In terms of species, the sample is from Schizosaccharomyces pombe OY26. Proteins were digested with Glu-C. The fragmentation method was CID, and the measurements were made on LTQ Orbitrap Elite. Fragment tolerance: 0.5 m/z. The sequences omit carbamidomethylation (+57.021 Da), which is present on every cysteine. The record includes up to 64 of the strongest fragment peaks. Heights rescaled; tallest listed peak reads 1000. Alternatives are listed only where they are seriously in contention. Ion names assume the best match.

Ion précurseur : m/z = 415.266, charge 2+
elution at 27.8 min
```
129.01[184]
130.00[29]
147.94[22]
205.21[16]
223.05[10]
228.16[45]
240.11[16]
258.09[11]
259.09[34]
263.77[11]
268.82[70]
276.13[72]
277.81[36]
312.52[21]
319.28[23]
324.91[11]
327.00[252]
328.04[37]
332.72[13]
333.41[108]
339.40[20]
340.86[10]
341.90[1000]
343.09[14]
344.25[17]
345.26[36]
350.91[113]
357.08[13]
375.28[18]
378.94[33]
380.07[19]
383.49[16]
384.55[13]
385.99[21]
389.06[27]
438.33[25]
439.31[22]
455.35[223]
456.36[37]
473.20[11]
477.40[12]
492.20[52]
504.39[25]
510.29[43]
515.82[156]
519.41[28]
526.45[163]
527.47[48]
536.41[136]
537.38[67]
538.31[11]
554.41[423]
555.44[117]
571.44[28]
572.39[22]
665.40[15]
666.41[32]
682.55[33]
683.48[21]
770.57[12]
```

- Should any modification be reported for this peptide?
  No.

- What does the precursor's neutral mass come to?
  828.517 Da; that is (m/z − 1.00728) times 2.

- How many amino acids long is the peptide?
  Number of residues: 7.

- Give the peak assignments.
  y1 +E = 147.94 | y2 +K = 276.13 | b4 = 455.35 | b5 +V = 554.41 | b6 +K = 682.55 | b6(2+) = 341.90 | y2-NH3 = 259.09 | b4-NH3 = 438.33 | b5-H2O = 536.41 | a1 = 129.01 | a5 = 526.45 | b4 isotope = 456.36 | b5 isotope = 555.44

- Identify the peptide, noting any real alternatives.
  RGLKVKE, fairly high, 95%

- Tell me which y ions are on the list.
  y1 and y2.